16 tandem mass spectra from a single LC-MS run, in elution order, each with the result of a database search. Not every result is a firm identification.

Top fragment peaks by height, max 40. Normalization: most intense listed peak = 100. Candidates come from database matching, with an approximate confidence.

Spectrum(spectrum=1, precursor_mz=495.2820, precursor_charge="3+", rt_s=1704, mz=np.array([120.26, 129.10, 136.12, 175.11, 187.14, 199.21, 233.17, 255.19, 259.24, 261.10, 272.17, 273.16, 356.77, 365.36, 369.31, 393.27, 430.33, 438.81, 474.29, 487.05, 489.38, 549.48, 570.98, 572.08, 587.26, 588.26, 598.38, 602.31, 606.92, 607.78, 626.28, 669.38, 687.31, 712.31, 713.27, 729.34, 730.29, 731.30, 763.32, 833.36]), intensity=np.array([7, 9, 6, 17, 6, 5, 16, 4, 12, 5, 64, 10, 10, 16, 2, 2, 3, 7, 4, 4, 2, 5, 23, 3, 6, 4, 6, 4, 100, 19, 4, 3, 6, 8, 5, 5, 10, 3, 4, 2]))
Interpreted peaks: none made
First choice: unknown

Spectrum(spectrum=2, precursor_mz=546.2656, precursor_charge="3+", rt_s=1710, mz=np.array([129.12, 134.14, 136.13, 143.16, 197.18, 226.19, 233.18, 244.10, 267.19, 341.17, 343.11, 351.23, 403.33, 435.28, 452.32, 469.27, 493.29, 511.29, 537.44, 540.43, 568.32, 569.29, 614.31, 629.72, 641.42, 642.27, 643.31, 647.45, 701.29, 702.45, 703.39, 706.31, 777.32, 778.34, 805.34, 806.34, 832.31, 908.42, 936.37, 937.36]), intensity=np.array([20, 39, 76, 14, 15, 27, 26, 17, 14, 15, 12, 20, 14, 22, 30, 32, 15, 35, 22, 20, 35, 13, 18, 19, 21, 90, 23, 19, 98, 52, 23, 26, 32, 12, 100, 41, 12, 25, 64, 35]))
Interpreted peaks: y1 (134.14) | Imm-Y (136.13) | y2 (233.18) | y3-18 (343.11) | y6^2+ (351.23) | b7^2+ (403.33) | b5-18 (493.29) | b5 (511.29) | p-18^3+ (540.43) | y10^2+ or a6 (614.31) | b11-18^2+ (629.72) | b6 (642.27) | b6 iso1 (643.31) | y6 (701.29) | y6 iso1 (702.45) | b7 (805.34) | b7 iso1 (806.34) | y7 (832.31) | b8 (936.37) | b8 iso1 (937.36)
First choice: GRPVTMYMPKDQVD, 0.99
Molecular formula: C70H113N19O22S2

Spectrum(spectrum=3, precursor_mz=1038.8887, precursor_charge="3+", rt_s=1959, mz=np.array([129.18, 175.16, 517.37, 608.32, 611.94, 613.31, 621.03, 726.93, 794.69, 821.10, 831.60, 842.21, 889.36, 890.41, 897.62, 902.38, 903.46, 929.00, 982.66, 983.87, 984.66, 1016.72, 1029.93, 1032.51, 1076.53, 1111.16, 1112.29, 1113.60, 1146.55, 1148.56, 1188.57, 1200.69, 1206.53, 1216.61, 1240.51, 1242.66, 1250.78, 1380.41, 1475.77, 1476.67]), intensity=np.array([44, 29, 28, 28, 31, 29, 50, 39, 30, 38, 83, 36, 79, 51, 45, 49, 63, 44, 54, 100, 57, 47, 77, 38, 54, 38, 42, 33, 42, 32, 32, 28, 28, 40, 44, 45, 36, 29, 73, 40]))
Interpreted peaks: none made
First choice: no reliable match

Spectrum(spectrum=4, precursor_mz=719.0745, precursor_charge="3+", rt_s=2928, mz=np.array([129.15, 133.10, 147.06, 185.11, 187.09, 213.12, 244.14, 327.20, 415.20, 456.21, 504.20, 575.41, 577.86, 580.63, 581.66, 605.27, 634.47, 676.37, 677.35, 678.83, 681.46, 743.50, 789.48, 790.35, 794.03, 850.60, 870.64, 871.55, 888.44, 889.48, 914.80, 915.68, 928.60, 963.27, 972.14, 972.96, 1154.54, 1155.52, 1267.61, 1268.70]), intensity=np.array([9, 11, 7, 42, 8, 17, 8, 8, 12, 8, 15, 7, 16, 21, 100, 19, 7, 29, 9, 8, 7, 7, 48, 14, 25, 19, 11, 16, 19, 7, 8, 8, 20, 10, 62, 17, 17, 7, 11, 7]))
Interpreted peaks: none made
First choice: unassigned

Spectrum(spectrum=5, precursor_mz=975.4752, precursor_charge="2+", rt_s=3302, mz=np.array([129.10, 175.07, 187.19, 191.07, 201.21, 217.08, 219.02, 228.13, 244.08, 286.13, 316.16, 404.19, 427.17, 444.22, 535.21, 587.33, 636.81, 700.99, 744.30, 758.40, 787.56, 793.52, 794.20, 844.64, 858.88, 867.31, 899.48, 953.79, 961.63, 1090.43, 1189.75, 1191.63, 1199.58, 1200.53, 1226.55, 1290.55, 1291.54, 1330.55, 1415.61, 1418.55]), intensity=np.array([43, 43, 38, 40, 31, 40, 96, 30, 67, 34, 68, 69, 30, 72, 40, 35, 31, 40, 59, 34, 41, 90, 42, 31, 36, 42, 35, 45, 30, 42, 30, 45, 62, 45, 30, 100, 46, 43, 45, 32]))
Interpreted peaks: a2 (191.07) | y2 (217.08) | b2 (219.02) | b4 (404.19) | y4-18 (427.17) | b5 (535.21) | b10 (1090.43) | b11 (1191.63) | b12 (1290.55) | b12 iso1 (1291.54) | y13 (1415.61) | b13 (1418.55)
First choice: M[+15.9949]AGQMGNERVTVQSLDVV, 0.90
Molecular formula: C79H136N24O29S2

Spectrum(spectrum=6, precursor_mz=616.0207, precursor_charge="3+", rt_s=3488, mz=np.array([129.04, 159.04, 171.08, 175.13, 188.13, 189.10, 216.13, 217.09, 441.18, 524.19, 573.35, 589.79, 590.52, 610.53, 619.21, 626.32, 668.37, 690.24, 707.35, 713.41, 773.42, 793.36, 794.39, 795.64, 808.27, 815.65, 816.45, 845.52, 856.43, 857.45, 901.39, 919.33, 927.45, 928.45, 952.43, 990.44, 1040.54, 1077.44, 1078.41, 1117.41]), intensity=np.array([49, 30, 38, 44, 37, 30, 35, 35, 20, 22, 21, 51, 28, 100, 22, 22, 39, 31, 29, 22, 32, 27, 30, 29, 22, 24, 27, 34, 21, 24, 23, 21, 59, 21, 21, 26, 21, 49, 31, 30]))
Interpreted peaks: a1 (129.04) | y1 (175.13) | y10^2+ (524.19) | y11^2+ (589.79) | y5-17 (619.21) | b6 (668.37) | y6 (707.35) | y16^2+ (845.52) | b8 (856.43) | b9 (927.45) | b9 iso1 (928.45) | y9 (990.44) | b10 (1040.54)
First choice: RVLALDMGALVAGAK[+42.0106]YR, 0.55; alternatively something unlisted, 0.45

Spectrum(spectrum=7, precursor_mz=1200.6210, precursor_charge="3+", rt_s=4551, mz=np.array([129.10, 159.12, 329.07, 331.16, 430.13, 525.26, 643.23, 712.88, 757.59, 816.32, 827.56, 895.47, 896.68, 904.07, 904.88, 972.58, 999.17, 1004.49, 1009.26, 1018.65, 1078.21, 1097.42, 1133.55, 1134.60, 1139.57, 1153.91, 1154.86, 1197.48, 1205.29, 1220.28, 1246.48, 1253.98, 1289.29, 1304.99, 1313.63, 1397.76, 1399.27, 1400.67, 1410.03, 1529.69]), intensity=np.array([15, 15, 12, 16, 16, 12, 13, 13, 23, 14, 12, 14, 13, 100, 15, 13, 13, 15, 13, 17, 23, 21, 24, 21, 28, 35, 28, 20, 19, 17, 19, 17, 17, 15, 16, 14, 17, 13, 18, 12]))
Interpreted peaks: Imm-W (159.12) | a4 (331.16) | y4 or b5 (430.13) | b6-18 (525.26) | y15^2+ (757.59) | y18^2+ (904.07) | y9 (972.58) | b23-18^2+ (1078.21) | y35^3+ (1133.55) | y23^2+ (1153.91) | y11 (1197.48) | y25^2+ (1253.98) | b28-18^2+ (1304.99)
First choice: TVGTALSSSGMTSIATNNVPPVSSAAPKPTSWAAIAR at M+1, 0.25; alternatively TVGTALSSSGMTSIATN[+0.9840]NVPPVSSAAPKPTSWAAIAR, 0.15; alternatively TVGTALSSSGMTSIATNN[+0.9840]VPPVSSAAPKPTSWAAIAR, 0.15; alternatively something unlisted, 0.45

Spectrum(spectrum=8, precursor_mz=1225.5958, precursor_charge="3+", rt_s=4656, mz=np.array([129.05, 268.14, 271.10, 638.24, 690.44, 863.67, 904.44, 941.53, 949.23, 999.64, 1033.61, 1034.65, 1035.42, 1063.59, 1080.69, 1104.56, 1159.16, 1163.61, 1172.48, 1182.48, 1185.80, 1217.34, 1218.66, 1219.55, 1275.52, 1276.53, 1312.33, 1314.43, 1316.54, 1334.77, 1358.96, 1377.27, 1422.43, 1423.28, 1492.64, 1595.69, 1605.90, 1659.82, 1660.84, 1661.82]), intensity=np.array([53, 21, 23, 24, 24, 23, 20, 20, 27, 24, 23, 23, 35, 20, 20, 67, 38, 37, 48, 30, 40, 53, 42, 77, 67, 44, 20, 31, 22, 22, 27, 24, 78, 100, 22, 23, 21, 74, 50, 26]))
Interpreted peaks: b3^2+ (129.05) | y2-18 (271.10) | y6 (690.44) | y8 (904.44) | y9 (1033.61) | b20^2+ (1035.42) | b21^2+ (1063.59) | y10 (1104.56) | y33^3+ (1159.16) | b23-18^2+ (1163.61) | b23^2+ (1172.48) | y22^2+ (1185.80) | y11 (1217.34) | p-18^3+ (1219.55) | b26-18^2+ (1312.33) | b29^2+ (1492.64) | b15 (1595.69) | y15 (1605.90)
First choice: AKGGGDETFVQGRYEGFGPN[+0.9840]GSMIIAETLTSNVNR at M+1, 0.80; alternatively AKGGGDETFVQGRYEGFGPNGSMIIAETLTSNVNR at M+2, 0.05
Either deamidation, or the instrument picked a heavier isotope.

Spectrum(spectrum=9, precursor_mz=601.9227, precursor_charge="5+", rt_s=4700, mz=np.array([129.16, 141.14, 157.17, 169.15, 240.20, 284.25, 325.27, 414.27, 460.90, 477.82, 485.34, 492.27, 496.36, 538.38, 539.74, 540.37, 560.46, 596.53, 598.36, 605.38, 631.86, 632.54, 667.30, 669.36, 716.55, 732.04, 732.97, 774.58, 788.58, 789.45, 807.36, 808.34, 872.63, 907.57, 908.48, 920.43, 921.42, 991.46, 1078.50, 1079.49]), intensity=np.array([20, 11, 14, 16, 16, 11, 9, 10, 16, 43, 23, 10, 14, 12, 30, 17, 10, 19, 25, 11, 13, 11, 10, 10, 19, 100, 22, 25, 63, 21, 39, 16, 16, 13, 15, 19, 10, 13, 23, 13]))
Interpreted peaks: none made
First choice: not identified

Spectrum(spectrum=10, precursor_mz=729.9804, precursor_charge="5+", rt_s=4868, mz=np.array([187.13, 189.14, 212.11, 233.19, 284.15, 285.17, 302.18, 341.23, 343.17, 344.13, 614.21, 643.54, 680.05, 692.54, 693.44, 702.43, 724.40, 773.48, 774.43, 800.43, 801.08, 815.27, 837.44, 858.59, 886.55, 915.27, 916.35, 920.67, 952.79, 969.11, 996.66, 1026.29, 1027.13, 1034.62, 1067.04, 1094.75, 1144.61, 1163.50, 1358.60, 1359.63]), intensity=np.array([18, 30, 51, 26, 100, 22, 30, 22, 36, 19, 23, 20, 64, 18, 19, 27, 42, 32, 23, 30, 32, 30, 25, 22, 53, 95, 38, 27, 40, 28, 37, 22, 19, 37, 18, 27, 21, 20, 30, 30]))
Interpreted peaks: b2 (189.14) | y2 (284.15) | b3 (302.18) | y3 (341.23) | y12^2+ (680.05) | y7 (815.27) | y8 (916.35) | y26^3+ (952.79) | y18^2+ or b19^2+ (1026.29) | y19^2+ (1094.75) | y12 (1358.60)
First choice: STIFPNMIGLTIAVHN[+0.9840]GRQHVPVFVTDEMVGHK, 0.60; alternatively STIFPNMIGLTIAVHNGRQ[+0.9840]HVPVFVTDEMVGHK, 0.20; alternatively STIFPNMIGLTIAVHNGR[+0.9840]QHVPVFVTDEMVGHK, 0.10
Positional isomers that this scan does not fully resolve.

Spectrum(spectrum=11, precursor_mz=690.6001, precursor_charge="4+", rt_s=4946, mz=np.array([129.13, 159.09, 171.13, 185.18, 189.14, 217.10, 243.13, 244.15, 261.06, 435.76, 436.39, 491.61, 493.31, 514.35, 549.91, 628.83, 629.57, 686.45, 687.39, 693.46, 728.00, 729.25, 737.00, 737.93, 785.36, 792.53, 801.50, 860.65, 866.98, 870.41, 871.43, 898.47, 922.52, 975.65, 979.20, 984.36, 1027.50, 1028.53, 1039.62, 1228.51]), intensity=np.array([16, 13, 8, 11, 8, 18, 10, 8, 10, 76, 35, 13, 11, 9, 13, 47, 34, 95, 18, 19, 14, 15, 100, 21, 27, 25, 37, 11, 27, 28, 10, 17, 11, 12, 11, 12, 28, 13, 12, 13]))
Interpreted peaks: b2 (217.10) | y7^2+ (435.76) | y13^3+ (491.61) | y8^2+ (493.31) | b9^2+ (514.35) | y9^2+ (549.91) | y11^2+ (628.83) | y13-18^2+ (728.00) | y13^2+ (737.00) | b7 (785.36) | y14-18^2+ (792.53) | y14^2+ (801.50) | y15^2+ (866.98) | y7 (870.41) | y7 iso1 (871.43) | b8 (898.47) | y16-18^2+ (922.52) | b9 (1027.50) | b9 iso1 (1028.53)
First choice: TDLDKLVIEMETN[+0.9840]GTIDPEEAIRR, 0.90
Molecular formula: C116H195N31O44S

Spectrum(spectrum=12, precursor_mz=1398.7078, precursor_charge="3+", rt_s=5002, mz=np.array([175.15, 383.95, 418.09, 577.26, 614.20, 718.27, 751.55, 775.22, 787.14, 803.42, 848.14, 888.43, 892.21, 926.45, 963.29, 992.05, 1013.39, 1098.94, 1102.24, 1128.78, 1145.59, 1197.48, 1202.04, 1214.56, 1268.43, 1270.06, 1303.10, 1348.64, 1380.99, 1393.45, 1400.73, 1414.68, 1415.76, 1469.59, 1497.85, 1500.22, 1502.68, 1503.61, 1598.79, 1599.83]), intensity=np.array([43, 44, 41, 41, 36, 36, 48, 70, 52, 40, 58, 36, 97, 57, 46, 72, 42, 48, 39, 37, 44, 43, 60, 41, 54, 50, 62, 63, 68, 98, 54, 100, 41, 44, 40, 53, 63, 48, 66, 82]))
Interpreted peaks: y1 (175.15) | y6 or b8 (718.27) | y14^2+ (751.55) | y7 (775.22) | y15^2+ (787.14) | y8 (888.43) | y17^2+ or y24^3+ (892.21) | y19^2+ (1013.39) | y33^3+ (1202.04) | y13 (1414.68) | y13 iso1 (1415.76) | y27^2+ or b15-18 (1502.68)
First choice: ADTSSQGALVFLSKDYEIENQNPLASPTNTLLGSAKEQR at M+1, 0.45; alternatively something unlisted, 0.55

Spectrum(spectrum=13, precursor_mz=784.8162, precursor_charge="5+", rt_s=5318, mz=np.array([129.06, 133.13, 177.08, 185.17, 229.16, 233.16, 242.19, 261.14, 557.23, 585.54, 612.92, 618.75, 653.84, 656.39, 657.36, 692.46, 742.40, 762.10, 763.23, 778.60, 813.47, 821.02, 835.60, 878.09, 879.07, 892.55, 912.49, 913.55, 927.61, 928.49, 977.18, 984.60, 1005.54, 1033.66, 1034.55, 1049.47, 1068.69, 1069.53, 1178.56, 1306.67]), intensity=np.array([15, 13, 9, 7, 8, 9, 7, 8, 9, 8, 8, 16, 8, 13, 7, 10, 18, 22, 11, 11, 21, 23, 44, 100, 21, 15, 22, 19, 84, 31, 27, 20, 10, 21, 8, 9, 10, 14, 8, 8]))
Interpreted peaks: y1-18 (129.06) | b18^3+ (618.75) | y11^2+ (653.84) | y5 (692.46) | y13^2+ (762.10) | b16^2+ (821.02) | y14^2+ (835.60) | b17^2+ (878.09) | b18^2+ (927.61) | y17^2+ (977.18) | b20^2+ or y18^2+ (1033.66) | y9 (1049.47) | b10 (1069.53) | y10 (1178.56) | y11 (1306.67)
First choice: AVFHVQSSGRNEVTGANVLVAIFSEQESQAAYLLRK at M+1, 0.85; alternatively AVFHVQSSGRNEVTGAN[+0.9840]VLVAIFSEQESQAAYLLRK, 0.05; alternatively AVFHVQ[+0.9840]SSGRNEVTGANVLVAIFSEQESQAAYLLRK, 0.05
Either deamidation, or the instrument picked a heavier isotope.
Molecular formula: C173H276N50O54

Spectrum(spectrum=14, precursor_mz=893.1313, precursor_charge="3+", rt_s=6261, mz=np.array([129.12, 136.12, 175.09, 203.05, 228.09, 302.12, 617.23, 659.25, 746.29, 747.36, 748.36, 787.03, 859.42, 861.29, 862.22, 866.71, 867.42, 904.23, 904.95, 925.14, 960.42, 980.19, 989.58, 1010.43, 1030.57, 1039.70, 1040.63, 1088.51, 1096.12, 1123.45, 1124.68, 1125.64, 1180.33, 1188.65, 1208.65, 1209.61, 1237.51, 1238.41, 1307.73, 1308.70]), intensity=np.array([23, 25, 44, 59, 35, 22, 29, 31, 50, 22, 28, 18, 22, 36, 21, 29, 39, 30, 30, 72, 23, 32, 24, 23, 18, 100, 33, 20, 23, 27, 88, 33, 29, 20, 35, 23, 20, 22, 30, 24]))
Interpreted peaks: y1-18 (129.12) | a2 (175.09) | b2 (203.05) | b3 (302.12) | y5 or y16^3+ (617.23) | y6 (748.36) | y7 (861.29) | y7 iso1 (862.22) | y15^2+ (867.42) | y16^2+ (925.14) | y18^2+ (1039.70) | y19^2+ (1096.12) | y20^2+ (1124.68) | y21^2+ (1188.65) | y10 (1208.65) | y10 iso1 (1209.61) | y22^2+ (1238.41) | y11 (1307.73) | y11 iso1 (1308.70)
First choice: AMVQGITQN[+0.9840]NAQIVFEALMSNLRK, 0.80; alternatively AMVQGITQNN[+0.9840]AQIVFEALMSNLRK, 0.05; alternatively AMVQGITQNNAQ[+0.9840]IVFEALMSNLRK, 0.05
Positional isomers that this scan does not fully resolve.

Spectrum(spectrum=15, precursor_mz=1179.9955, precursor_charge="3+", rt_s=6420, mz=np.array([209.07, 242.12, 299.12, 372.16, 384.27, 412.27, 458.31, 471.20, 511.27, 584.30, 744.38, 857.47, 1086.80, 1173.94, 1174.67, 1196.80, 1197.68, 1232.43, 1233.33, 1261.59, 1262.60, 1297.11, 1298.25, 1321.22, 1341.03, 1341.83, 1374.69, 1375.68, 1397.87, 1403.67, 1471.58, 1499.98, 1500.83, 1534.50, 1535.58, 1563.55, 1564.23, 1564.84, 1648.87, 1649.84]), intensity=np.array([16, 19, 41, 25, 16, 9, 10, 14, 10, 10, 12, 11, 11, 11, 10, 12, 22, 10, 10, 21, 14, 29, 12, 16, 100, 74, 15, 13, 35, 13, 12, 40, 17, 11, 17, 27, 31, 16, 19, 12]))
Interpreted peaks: b2 (242.12) | b3 (299.12) | a4 (384.27) | b4 (412.27) | b8 (744.38) | b9 (857.47) | p-18^3+ (1173.94) | y12 (1261.59) | y12 iso1 (1262.60) | y25^2+ (1341.03) | y13 (1374.69) | y13 iso1 (1375.68) | y30^2+ (1563.55) | y32^2+ (1648.87)
First choice: IQGIGAGFIPANLDLKLVDKVIGITNEEAISTAR at M+1, 0.20; alternatively IQGIGAGFIPANLDLKLVDKVIGITN[+0.9840]EEAISTAR, 0.15; alternatively IQGIGAGFIPAN[+0.9840]LDLKLVDKVIGITNEEAISTAR, 0.15; alternatively something unlisted, 0.50

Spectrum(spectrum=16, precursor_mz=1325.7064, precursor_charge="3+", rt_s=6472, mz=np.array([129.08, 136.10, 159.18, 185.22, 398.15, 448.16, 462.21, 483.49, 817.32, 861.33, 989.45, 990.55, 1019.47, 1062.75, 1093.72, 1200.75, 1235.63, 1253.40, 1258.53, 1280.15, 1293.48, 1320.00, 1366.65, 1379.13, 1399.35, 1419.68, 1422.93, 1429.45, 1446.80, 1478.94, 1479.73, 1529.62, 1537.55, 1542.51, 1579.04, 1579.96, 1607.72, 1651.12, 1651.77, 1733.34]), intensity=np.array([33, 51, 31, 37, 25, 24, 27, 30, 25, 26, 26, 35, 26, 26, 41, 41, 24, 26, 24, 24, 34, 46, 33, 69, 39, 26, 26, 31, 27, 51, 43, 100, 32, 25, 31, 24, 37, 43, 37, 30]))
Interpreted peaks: none made
First choice: not identified

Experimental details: Peptides were produced with trypsin as the protease. MS/MS on Orbitrap Fusion, fragmentation by HCD. Fragment m/z values are accurate only to about 0.5.